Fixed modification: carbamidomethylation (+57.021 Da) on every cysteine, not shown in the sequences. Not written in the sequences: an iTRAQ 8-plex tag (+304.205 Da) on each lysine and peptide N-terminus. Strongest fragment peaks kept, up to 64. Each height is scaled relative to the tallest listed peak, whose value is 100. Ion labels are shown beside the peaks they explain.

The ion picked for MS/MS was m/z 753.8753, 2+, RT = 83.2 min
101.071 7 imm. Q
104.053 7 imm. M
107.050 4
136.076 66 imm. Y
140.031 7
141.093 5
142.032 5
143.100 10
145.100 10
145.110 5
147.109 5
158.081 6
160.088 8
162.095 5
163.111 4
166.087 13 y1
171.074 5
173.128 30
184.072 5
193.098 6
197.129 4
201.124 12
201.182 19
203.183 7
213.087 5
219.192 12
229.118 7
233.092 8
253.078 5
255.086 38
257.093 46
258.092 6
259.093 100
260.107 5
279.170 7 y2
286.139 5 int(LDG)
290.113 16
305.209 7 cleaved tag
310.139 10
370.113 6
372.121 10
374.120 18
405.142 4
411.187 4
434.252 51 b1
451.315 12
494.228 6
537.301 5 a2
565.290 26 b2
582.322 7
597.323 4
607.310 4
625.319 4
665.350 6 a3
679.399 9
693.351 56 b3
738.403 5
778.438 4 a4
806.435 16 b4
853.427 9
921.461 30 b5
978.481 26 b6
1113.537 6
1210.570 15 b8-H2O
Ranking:
1) EMQLDGYSIF | secure
PTMs: only the fixed ones
Theoretical neutral mass: 1505.7379 Da
Mass error: -1.2 ppm
Matched intensity: 40%
Bonds covered: 8 of 9
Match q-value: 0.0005
Source protein: Collagen alpha-1(XIV) chain (COL14A1, Q05707)
Residues: 1156-1165
Observed mass: 1505.736 Da

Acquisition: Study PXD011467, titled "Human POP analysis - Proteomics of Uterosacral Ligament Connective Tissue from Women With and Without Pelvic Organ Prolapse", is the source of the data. The biological material was derived from Homo sapiens. Experimental condition: material: uterosacral ligament connective tissue. Protein cleavage by trypsin. The instrument used was Q Exactive.